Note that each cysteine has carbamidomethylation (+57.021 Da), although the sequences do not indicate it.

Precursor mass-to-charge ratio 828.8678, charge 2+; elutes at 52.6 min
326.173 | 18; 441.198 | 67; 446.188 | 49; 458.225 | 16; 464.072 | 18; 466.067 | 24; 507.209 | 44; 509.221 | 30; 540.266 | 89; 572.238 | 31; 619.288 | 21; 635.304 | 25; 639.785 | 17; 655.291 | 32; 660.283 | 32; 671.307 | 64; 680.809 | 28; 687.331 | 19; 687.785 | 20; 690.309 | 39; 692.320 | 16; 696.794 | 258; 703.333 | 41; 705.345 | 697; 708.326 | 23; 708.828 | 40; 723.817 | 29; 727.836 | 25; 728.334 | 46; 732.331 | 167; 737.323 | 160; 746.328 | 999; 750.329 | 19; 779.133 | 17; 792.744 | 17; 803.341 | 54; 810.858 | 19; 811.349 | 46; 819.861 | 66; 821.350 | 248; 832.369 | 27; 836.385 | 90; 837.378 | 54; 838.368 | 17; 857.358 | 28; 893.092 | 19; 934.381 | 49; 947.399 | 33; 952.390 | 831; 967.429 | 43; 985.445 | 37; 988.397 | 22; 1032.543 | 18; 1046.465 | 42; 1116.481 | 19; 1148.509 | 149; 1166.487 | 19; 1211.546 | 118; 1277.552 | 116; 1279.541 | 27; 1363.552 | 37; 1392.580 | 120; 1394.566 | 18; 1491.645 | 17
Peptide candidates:
1. DSDKPFMMPVEDVF (0.99)
Molecular formula: C74H109N15O24S2; Calculated mass: 1655.7211 Da; Mass error: -0.1 ppm; Bonds covered: 9 of 13; Observed mass: 1655.721 Da; Peptide ends: one end was not made by the enzyme
Ions assigned: 326.173 internal PVE, 441.198 internal PVED, 446.188 b4, 507.209 internal PFMM, 509.221 y4, 540.266 internal PVEDV, 687.331 y6-18, 687.785 b12-18(2+), 690.309 b6, 696.794 b12(2+), 703.333 internal PFMMPV, 705.345 y6, 727.836 y12(2+), 737.323 b13-18(2+), 746.328 b13(2+), 803.341 b7-18, 819.861 p-18(2+), 821.350 b7, 836.385 y7, 934.381 b8-18, 952.390 b8, 967.429 y8, 1148.509 b10, 1211.546 y10, 1277.552 b11, 1392.580 b12, 1491.645 b13

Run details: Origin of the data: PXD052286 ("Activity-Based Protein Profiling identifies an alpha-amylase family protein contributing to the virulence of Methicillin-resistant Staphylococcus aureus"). The biological material was derived from Staphylococcus aureus. Activity-based protein profiling was used to find active retaining glycosidases in methicillin-resistant Staphylococcus aureus as possible drug targets. Live USA300 JE2 cells were labelled with a cocktail of three biotinylated glycosidase probes or with DMSO vehicle, in three biological replicates, and the probe-bound proteins were enriched on streptavidin and identified by LC-MS/MS. Candidate enzymes were then tested by CRISPRi silencing for growth, biofilm formation and virulence. The sample: strain: USA300 JE2; material: cells; medium: tryptic soy agar with 100 mM MgCl2; time: 24 h growth; extract: streptavidin enrichment of probe-labelled proteins. The proteins were cleaved with trypsin. Tandem mass spectra were obtained on LTQ Orbitrap by means of CID fragmentation.